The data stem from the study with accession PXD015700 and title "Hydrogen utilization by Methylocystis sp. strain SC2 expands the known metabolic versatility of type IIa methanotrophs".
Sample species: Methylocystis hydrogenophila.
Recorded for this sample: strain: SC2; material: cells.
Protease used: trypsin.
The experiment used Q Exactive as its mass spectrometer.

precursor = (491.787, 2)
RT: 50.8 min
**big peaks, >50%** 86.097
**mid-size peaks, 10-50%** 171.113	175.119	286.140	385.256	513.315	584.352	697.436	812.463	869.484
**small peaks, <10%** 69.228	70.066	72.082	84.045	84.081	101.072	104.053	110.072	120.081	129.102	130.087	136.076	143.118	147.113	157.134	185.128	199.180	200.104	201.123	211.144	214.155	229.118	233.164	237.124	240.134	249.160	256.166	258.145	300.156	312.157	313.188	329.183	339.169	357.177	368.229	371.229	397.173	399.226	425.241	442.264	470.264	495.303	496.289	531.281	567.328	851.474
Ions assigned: y1+ +R (175.119) | y3+ +PL (385.256) | y4+ +Q (513.315) | y5+ +A (584.352) | y6+ +L (697.436) | y7+ +D (812.463) | y8+ +G (869.484) | b2+ +LG (171.113) | b3+ +D (286.140) | b4+ +L (399.226) | b5+ +A (470.264) | y3-NH3+ (368.229) | y4-H2O+ (495.303) | y4-NH3+ (496.289) | y5-NH3+ (567.328) | y8-H2O+ (851.474) | a2+ (143.118) | a3+ (258.145) | a4+ (371.229) | a5+ (442.264) | internal-LA-CO (157.134) | internal-LA (185.128) | internal-AQ (200.104) | internal-DL-CO (201.123) | internal-PL (211.144) | internal-DL (229.118) | internal-DLA (300.156) | internal-LAQ (313.188) | internal-GDLA (357.177) | immonium P (70.066) | immonium Q-NH3 (84.045) | immonium L/I (86.097) | immonium Q (101.072)
Candidate: LGDLAQPLR (prob. 0.99)
PTMs: none; Molecular formula: C43H75N13O13; Calculated monoisotopic mass: 981.5607 Da; Measured neutral mass: 981.559 Da; Order not fixed by the main ion series: P7-L8